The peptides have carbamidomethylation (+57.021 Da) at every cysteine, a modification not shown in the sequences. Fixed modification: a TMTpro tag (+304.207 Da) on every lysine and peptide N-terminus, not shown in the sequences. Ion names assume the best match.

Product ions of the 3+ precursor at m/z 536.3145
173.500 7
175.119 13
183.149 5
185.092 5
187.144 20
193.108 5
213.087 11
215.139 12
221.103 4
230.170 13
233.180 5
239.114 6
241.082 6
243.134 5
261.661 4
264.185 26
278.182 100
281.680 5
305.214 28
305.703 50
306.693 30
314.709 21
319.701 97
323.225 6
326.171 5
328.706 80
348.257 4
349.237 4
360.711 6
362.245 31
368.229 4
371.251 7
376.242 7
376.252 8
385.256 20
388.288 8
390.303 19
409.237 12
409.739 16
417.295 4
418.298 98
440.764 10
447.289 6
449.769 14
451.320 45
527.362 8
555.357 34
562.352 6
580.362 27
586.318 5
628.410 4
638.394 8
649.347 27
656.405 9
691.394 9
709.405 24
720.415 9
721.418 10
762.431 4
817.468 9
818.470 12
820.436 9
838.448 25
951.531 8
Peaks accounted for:
b2^2: 278.182
b1: 418.298
b3-H2O^2: 319.701
b3^2: 328.706
y1: 451.320
b2: 555.357
tag ion: 305.214
y2: 580.362
y4: 838.448
y3: 709.405
int TL-CO: 187.144
a1: 390.303
b5^2: 449.769
int TL: 215.139
b5-H2O^2: 440.764
y4-H2O: 820.436
b3: 656.405
y3-H2O: 691.394
a2: 527.362
y5: 951.531
b3-H2O: 638.394
b4-H2O^2: 376.242
y2-H2O: 562.352
int HT: 239.114
y2-H2O^2: 281.680
int LE: 243.134
y7-H2O^2: 586.318
int HT-H2O: 221.103
a3: 628.410
Peptide: LHTLEEEK
Reliability: 99%
Modifications: only the fixed ones | Chemical formula: C59[13C]14H121N13[15N]4O22 | Calculated mass: 1605.9223 Da

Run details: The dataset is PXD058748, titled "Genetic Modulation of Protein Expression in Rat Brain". The origin of the sample is Rattus norvegicus. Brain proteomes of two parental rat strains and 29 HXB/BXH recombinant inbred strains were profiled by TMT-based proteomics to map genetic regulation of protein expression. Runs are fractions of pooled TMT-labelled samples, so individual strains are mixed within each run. The sample was digested using trypsin. Precursors were fragmented using HCD; instrument: Orbitrap Fusion.